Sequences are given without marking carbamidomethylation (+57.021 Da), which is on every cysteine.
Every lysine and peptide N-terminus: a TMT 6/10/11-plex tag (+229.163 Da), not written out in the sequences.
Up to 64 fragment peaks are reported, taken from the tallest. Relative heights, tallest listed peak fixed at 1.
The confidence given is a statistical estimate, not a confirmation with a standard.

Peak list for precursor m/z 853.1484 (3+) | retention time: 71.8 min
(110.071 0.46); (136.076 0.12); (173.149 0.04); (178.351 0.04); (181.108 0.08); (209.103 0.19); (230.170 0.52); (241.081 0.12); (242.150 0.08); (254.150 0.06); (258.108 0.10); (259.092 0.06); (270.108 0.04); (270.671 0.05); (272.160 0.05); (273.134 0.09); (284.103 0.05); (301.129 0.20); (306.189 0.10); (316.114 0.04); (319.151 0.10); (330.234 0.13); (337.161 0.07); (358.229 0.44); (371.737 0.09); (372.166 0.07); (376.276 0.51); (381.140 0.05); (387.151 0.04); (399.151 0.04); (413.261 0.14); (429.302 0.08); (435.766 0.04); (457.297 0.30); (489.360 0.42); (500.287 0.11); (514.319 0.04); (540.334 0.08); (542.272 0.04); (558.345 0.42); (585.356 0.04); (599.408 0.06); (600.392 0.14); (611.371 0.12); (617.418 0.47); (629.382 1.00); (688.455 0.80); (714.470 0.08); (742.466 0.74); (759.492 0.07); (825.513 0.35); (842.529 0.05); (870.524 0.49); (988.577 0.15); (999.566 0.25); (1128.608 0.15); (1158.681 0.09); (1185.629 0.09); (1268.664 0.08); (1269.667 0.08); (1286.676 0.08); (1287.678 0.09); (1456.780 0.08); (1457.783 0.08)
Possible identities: {"QVTALQEEGTLGLYHAQLK": "confident"}
Mods: only the fixed ones; Matched intensity: 92%; Cleavages seen: 18 of 18; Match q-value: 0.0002; Protein: Golgin subfamily B member 1 (GOLGB1, Q14789); Neutral mass: 2556.423 Da; Stretches of unproven order: none
Labelled peaks: 629.38 [b4], 688.46 [y4], 742.47 [b5], 230.17 [whole tag], 376.28 [y1], 870.52 [b6], 617.42 [y3], 110.07 [Imm-H], 358.23 [b1], 489.36 [y2], 558.35 [b3], 825.51 [y5], 457.30 [b2], 999.57 [b7], 301.13 [internal YH], 209.10 [internal HA], 1128.61 [b8], 988.58 [y6], 413.26 [y5++], 600.39 [y3-NH3], 330.23 [a1], 136.08 [Imm-Y], 241.08 [internal EE-H2O], 611.37 [b4-H2O], 258.11 [internal QE], 1158.68 [y8], 1185.63 [b9], 273.13 [internal YH-CO], 1287.68 [b10 13C], 1269.67 [b10-H2O 13C], 1457.78 [b12 13C], 242.15 [internal LQ], 1268.66 [b10-H2O], 1286.68 [b10], 1456.78 [b12], 429.30 [a2], 540.33 [b3-H2O], 181.11 [internal HA-CO], 714.47 [a5], 372.17 [internal YHA], 337.16 [internal HAQ], 599.41 [y3-H2O], 254.15 [internal VTA-H2O], 259.09 [internal EE], 272.16 [internal VTA], 842.53 [a6], 316.11 [internal EEG], 387.15 [internal QEE]

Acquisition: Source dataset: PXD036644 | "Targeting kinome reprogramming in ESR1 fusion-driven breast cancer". Species in the dataset: Homo sapiens and Mus musculus. Sample details: material: patient-derived xenograft tumor; clinical group: ER-positive breast cancer; fraction: 05. The peptides result from digestion with trypsin. Spectra were acquired by HCD fragmentation; the instrument was LTQ Orbitrap.